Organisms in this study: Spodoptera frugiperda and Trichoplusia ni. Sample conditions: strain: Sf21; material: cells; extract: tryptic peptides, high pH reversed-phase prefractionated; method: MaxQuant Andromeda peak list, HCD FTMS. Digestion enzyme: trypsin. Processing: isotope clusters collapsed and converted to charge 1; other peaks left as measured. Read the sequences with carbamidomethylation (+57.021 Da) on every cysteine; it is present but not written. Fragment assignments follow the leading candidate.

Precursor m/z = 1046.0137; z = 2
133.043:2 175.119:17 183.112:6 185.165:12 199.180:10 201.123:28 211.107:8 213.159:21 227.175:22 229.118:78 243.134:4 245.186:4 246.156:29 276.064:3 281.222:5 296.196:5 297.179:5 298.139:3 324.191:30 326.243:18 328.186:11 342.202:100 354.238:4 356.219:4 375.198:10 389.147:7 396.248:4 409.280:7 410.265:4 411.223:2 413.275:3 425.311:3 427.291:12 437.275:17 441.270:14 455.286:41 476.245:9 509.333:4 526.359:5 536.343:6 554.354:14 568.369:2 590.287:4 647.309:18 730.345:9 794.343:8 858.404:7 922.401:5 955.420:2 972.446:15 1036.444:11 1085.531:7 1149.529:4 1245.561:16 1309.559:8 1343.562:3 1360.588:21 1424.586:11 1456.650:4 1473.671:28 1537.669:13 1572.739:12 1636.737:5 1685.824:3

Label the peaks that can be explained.
175.12 is y1 +R, 246.16 is y2 +A, 375.20 is y3 +E, 476.25 is y4 +T, 590.29 is y5 +N, 647.31 is y6 +G, 794.34 is y7 +M(+15.99), 922.40 is y8 +Q, 1036.44 is y9 +N, 1149.53 is y10 +L, 1309.56 is y11 +C, 1424.59 is y12 +D, 1537.67 is y13 +L, 1636.74 is y14 +V, 229.12 is b2 +EV, 342.20 is b3 +L, 455.29 is b4 +L, 554.35 is b5 +V, 730.35 is y7-CH4SO, 858.40 is y8-CH4SO, 972.45 is y9-CH4SO, 1085.53 is y10-CH4SO, 1245.56 is y11-CH4SO, 1360.59 is y12-CH4SO, 1473.67 is y13-CH4SO, 1572.74 is y14-CH4SO, 1685.82 is y15-CH4SO, 211.11 is b2-H2O, 324.19 is b3-H2O, 437.28 is b4-H2O, 536.34 is b5-H2O, 201.12 is a2, 427.29 is a4, 526.36 is a5, 185.17 is internal-VL-CO, 199.18 is internal-LL-CO, 213.16 is internal-VL, 227.18 is internal-LL, 276.06 is internal-DC, 326.24 is internal-VLL, 328.19 is internal-VLD, 389.15 is internal-LDC, 425.31 is internal-VLLV, 441.27 is internal-LVLD, 133.04 is imm(C(cam))

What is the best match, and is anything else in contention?
EVLLVLDCLNQM(+15.99)GNTEAR
Posterior probability: 99%